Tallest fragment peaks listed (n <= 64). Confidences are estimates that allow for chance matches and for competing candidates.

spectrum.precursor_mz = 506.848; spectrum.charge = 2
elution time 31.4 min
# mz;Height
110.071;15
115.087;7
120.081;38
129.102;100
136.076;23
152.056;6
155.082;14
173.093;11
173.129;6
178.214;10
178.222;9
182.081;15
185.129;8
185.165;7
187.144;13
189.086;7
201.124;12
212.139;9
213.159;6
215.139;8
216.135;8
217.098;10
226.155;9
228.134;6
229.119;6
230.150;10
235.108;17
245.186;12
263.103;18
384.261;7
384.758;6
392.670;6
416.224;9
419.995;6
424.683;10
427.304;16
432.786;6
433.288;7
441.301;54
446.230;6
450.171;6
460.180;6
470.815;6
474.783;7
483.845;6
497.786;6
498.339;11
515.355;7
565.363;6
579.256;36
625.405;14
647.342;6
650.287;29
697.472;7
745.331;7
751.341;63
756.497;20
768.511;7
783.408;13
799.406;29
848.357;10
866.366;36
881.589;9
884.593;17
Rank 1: KKLQKAALL
Confidence: firm
Formula: C47H89N13O11
Monoisotopic mass: 1011.6805 Da
Explained intensity: 17%
Bonds covered: 6 of 8
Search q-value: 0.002
Source protein: Large ribosomal subunit protein eL14 (RPL14, P50914)
Residues: 128-136
Annotated peaks: 441.30 [b8²⁺], 756.50 [y7], 884.59 [y8], 245.19 [y2], 498.34 [b4], 881.59 [b8], 768.51 [b7], 515.36 [y5], 697.47 [b6], 384.76 [b7²⁺], 432.79 [b8-NH3²⁺]

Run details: Taxon: Homo sapiens. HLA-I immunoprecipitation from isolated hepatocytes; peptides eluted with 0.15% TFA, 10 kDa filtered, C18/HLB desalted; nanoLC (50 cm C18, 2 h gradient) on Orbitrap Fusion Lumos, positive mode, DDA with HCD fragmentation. Sample details: extract: HLA-I bound peptides (immunoprecipitation). Measurement was carried out with no protease digestion. Which instrument and fragmentation? Orbitrap Fusion Lumos and HCD.